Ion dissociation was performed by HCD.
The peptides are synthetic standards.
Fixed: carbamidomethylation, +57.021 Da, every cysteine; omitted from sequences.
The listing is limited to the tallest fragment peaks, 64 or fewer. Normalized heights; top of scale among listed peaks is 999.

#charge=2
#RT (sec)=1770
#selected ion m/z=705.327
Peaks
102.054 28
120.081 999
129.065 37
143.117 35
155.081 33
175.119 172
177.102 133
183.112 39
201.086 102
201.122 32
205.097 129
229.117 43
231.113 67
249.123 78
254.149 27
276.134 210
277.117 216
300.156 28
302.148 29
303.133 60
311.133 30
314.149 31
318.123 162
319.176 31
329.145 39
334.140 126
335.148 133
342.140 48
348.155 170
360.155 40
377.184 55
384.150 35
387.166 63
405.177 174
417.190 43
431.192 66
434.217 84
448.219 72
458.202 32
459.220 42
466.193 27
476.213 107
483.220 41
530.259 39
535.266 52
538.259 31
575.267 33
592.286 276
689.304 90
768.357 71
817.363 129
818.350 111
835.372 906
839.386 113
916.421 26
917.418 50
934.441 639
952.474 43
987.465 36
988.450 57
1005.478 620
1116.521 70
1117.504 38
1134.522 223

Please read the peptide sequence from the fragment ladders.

With a charge of 2+, the precursor at m/z 705.327 amounts to 1408.639 Da as a neutral molecule.

The y series goes from the C-terminus, and its starting value is water plus a proton (19.018):
y1 175.119: +156.101 = R
y2 335.148: +160.029 = C(+57.02)
y3 434.217: +99.069 = V
y4 535.266: +101.049 = T
y5 592.286: +57.020 = G
y7 835.372: +243.086 = possibly D + Q, or E + N, or G + W (order not shown)
y8 934.441: +99.069 = V
y9 1005.478: +71.037 = A
y10 1134.522: +129.044 = E
MH+ - last y ion: 275.12 = possibly F + Q, or K + M(+15.99) (order not shown)

b ladder, read from the N-terminal end, beginning with a proton (1.007):
b ion 129.065: +128.058 = possibly Q, or A + G (order not shown)
b ion 276.134: +147.069 = F
b ion 405.177: +129.043 = E
b ion 476.213: +71.036 = A

Combined: [gap 128.058]FEAV[gap 243.086]GTVCR. These steps give only the mass of each gap.

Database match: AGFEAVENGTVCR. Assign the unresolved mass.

Gap 128.058 -> AG (128.059)
Gap 243.086 -> EN (243.086)
Calculated mass 1408.641 Da; observed 1408.639 Da.

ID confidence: secure
Fragment matches: 102.054 = immonium E, 120.081 = immonium F, 129.065 = b2, 175.119 = y1, 177.102 = int GF-CO, 183.112 = int TV-H2O, 201.086 = int EA, 201.122 = int TV, 205.097 = int GF, 229.117 = int VE, 249.123 = int FE-CO, 276.134 = b3, 277.117 = int FE, 300.156 = int EAV, 318.123 = y2-NH3, 334.140 = int GFE, 335.148 = y2, 348.155 = int FEA, 377.184 = a4, 387.166 = b4-H2O, 405.177 = b4, 417.190 = y3-NH3, 434.217 = y3, 448.219 = a5, 458.202 = b5-H2O, 476.213 = b5, 535.266 = y4, 592.286 = y5, 689.304 = y6-NH3, 817.363 = y7-H2O, 818.350 = y7-NH3, 835.372 = y7, 916.421 = y8-H2O, 917.418 = y8-NH3, 934.441 = y8, 987.465 = y9-H2O, 988.450 = y9-NH3, 1005.478 = y9, 1134.522 = y10